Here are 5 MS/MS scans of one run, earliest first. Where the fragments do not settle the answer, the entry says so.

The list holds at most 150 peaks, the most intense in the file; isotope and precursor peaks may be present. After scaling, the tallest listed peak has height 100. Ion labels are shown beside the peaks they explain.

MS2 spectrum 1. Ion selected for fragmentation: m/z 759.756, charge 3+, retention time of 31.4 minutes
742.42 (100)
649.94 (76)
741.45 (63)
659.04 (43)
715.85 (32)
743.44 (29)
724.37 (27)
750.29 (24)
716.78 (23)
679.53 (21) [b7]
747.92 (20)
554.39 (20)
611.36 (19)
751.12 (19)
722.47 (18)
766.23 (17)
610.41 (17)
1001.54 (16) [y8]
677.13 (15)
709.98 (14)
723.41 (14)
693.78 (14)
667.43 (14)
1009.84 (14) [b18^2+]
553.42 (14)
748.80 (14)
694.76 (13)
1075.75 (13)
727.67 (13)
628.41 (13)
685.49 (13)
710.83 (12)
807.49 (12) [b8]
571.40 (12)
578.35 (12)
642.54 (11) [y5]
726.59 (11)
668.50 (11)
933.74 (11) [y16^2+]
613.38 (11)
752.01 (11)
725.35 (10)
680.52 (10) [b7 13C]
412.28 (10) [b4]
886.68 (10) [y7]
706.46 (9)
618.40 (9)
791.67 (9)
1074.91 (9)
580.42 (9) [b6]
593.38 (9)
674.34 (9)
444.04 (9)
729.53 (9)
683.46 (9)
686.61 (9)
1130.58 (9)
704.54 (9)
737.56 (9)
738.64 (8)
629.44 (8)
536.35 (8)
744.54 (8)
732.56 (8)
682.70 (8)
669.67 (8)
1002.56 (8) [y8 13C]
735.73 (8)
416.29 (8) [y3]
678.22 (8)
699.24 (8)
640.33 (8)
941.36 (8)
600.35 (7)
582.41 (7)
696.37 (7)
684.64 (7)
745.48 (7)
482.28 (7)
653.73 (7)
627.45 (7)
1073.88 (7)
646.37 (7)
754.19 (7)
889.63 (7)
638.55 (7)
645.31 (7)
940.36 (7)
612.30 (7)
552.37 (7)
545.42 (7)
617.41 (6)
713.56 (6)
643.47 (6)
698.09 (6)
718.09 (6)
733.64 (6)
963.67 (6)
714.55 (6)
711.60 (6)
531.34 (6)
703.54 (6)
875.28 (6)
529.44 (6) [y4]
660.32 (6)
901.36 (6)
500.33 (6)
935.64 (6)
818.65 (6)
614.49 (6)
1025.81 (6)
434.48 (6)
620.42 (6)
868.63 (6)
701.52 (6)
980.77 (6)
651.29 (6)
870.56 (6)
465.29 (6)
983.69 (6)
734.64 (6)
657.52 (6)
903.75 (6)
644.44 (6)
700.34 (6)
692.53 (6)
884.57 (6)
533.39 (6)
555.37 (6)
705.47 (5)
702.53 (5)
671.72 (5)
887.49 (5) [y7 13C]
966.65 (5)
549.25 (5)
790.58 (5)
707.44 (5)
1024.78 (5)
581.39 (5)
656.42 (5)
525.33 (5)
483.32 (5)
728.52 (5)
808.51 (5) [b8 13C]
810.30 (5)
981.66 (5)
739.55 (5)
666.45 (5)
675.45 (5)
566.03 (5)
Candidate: ARALPAVQQNNLDEDLIRKL
Estimated probability: 90%
Molecular formula: C98H169N31O31; Organism: Homo sapiens; Measured neutral mass: 2276.246 Da

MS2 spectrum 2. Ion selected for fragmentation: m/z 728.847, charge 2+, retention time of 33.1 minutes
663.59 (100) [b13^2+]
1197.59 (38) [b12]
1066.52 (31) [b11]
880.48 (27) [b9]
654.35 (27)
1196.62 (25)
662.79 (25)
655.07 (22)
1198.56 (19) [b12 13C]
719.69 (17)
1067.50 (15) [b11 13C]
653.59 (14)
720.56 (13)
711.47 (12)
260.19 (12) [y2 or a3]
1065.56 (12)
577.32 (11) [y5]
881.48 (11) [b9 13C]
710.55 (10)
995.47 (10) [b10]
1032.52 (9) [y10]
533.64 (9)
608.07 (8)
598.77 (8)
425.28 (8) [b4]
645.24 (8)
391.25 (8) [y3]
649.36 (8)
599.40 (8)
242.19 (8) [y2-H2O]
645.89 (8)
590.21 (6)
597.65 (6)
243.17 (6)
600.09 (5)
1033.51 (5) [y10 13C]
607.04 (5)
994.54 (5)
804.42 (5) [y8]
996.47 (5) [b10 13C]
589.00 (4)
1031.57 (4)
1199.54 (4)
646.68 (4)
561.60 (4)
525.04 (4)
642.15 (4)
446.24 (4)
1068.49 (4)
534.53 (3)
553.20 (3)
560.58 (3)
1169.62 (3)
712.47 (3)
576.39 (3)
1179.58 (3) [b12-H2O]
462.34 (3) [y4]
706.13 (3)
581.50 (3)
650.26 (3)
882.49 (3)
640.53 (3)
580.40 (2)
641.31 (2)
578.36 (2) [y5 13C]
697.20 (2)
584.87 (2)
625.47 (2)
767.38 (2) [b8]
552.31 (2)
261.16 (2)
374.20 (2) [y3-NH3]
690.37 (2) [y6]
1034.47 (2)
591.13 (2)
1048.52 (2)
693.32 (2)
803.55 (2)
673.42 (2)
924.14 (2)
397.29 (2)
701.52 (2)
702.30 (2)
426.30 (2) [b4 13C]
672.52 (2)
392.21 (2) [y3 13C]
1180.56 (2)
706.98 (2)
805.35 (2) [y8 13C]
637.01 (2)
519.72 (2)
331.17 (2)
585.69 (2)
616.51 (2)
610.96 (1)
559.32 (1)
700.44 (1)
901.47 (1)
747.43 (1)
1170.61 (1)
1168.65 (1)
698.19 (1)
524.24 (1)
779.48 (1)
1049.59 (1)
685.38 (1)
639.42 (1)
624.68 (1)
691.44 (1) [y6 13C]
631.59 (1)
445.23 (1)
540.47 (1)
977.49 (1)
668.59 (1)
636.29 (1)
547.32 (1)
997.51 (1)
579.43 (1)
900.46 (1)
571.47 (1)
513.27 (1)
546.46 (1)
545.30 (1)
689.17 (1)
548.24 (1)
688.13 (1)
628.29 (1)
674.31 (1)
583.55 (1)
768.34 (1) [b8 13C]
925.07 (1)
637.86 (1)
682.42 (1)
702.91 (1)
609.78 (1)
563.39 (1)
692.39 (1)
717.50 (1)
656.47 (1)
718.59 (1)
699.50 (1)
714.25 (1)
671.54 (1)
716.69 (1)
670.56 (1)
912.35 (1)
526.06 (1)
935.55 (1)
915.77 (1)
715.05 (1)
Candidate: SSLHPMGGLN[Deamidated]AMQL
Estimated probability: 98%
Molecular formula: C61H101N17O20S2; Organism: Homo sapiens; Measured neutral mass: 1455.679 Da

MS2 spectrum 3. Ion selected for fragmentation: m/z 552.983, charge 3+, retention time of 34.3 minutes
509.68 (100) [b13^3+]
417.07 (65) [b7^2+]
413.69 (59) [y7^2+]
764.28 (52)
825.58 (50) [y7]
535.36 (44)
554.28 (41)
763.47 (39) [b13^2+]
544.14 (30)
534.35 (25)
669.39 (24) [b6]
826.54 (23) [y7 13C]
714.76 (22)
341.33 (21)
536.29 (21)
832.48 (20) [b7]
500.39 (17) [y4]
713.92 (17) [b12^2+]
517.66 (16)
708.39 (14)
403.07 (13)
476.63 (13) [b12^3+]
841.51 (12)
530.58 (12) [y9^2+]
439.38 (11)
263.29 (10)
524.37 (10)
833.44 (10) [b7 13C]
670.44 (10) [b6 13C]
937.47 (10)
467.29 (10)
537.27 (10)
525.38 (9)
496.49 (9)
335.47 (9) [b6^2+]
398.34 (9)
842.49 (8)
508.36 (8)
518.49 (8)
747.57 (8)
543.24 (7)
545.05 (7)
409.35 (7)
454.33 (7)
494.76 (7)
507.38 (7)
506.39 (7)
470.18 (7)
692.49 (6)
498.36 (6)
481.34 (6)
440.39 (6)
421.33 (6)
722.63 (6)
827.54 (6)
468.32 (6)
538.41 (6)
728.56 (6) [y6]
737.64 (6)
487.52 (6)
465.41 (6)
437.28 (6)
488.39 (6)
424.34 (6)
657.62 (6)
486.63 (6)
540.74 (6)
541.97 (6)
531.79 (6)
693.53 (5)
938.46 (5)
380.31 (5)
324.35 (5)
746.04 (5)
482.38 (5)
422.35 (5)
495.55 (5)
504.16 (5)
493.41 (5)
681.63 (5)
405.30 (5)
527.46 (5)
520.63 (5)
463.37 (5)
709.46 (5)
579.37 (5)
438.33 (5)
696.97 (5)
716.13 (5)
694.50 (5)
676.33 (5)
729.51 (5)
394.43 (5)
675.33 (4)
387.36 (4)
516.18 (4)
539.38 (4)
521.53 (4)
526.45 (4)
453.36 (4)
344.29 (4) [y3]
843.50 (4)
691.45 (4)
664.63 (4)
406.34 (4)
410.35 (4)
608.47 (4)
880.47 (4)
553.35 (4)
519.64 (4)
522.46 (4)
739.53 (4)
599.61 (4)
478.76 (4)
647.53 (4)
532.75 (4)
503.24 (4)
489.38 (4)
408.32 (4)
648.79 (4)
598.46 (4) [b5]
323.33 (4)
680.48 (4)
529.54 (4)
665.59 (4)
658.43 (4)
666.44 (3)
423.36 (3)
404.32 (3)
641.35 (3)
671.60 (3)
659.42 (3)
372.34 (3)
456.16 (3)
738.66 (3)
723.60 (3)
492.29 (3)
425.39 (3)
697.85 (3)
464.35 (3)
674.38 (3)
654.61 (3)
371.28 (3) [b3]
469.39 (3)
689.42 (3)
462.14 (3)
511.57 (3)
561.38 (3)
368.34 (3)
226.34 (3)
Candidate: RDVVQAYPEVRIVL
Estimated probability: 99%
Molecular formula: C75H125N21O21; Organism: Homo sapiens; Measured neutral mass: 1655.927 Da

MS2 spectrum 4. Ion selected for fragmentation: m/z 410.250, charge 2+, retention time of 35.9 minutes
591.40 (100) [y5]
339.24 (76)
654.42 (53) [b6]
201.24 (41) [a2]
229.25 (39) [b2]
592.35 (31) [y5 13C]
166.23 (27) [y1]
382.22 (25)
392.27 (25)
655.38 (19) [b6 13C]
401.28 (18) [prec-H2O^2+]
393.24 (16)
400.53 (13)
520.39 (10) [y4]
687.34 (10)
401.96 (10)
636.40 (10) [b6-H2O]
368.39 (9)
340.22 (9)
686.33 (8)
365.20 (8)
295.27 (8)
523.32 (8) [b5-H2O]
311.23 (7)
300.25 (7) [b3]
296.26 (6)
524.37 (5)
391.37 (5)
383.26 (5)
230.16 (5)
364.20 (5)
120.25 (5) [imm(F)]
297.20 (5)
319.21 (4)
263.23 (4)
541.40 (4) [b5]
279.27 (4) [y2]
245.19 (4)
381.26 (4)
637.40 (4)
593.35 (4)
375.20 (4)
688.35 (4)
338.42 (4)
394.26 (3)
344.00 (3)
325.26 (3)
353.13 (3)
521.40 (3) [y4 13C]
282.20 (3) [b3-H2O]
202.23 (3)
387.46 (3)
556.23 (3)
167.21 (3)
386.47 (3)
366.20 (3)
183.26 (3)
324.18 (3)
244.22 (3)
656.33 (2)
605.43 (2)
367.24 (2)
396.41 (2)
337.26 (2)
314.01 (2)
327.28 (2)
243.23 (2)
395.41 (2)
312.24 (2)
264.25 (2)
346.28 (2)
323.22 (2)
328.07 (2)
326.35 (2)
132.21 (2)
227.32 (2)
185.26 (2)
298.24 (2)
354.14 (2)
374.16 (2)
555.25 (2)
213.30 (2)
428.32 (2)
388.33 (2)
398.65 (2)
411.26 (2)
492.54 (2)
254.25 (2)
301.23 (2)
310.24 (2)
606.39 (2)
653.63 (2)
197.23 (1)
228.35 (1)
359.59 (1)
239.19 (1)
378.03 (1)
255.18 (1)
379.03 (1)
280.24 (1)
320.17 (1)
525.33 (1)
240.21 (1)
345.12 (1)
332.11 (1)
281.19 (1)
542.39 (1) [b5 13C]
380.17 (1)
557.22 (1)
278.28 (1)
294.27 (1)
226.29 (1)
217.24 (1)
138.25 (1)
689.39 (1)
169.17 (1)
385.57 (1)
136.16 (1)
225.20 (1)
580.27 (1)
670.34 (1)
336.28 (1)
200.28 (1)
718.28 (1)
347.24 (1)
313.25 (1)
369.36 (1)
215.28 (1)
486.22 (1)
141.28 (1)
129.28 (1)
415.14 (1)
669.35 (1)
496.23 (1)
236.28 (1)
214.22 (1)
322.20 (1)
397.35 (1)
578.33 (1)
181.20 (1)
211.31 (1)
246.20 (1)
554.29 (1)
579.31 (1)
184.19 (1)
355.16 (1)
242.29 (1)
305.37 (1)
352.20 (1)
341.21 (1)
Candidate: LDAIKLF
Estimated probability: 75%
Also possible: none of these (25%)
Measured neutral mass: 818.485 Da

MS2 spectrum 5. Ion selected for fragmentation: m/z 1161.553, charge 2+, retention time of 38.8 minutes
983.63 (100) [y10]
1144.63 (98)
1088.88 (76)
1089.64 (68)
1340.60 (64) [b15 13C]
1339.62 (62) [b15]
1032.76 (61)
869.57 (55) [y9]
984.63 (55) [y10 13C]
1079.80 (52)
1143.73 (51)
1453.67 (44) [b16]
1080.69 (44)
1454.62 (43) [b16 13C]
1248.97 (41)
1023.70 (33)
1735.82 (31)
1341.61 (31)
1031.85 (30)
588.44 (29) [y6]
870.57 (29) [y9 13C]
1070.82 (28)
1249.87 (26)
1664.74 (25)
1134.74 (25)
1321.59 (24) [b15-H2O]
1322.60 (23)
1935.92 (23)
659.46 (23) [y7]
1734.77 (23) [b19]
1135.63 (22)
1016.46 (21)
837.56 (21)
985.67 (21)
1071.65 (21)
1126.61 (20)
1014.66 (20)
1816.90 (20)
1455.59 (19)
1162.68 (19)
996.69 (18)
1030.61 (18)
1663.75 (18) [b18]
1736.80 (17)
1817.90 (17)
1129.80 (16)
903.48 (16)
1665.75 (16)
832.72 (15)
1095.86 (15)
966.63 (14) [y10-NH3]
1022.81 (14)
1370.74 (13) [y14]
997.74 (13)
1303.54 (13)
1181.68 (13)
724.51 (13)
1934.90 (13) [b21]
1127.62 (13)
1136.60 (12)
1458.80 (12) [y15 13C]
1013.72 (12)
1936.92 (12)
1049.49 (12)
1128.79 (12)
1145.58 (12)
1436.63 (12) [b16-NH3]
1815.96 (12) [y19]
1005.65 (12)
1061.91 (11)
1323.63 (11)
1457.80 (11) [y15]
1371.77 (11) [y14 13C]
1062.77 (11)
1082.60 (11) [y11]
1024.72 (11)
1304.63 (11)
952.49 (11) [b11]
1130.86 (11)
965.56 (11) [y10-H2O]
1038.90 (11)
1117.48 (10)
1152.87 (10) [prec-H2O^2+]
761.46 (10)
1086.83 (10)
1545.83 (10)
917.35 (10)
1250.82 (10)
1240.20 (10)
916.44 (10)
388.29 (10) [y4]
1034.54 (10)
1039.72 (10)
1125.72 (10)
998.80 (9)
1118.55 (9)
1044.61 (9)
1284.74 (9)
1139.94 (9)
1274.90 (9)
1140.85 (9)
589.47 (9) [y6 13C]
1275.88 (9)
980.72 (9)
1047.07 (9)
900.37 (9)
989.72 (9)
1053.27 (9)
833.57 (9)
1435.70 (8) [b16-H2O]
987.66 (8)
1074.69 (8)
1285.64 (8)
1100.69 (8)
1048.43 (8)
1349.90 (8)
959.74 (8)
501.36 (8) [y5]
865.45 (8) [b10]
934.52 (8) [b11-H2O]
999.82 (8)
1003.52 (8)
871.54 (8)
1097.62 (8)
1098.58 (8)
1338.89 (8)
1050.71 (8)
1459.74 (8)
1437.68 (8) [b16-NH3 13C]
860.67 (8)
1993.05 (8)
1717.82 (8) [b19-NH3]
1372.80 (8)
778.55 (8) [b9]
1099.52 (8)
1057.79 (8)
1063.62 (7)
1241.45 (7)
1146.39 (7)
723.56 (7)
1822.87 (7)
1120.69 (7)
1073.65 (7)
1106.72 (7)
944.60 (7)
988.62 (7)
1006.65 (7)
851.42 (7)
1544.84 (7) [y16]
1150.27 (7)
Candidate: TSSGSSPSSSSSNSVNPIASLGALQ
Estimated probability: 90%
Molecular formula: C93H156N28O41; Organism: Homo sapiens; Measured neutral mass: 2321.091 Da

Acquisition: The sample originates from Homo sapiens. The study asks how phosphorylation controls the stability of the RNA-binding protein CELF1 during epithelial-to-mesenchymal transition of breast epithelial cells. GFP-tagged CELF1 was expressed in MCF-10A cells treated with TGF-beta and the proteasome inhibitor MG-132, pulled down with GFP-trap, gel-purified and digested separately with trypsin or chymotrypsin to map post-translational modification sites. Sample conditions: strain: MCF-10A; material: cells, GFP-CELF1 immunoprecipitate gel band; genotype: overexpression of GFP-tagged wild-type CELF1; extract: chymotrypsin digest. The protease here was chymotrypsin. Recorded with CID fragmentation (instrument: Orbitrap Fusion Lumos). Fragment masses are of low resolution, good to about 0.5 m/z.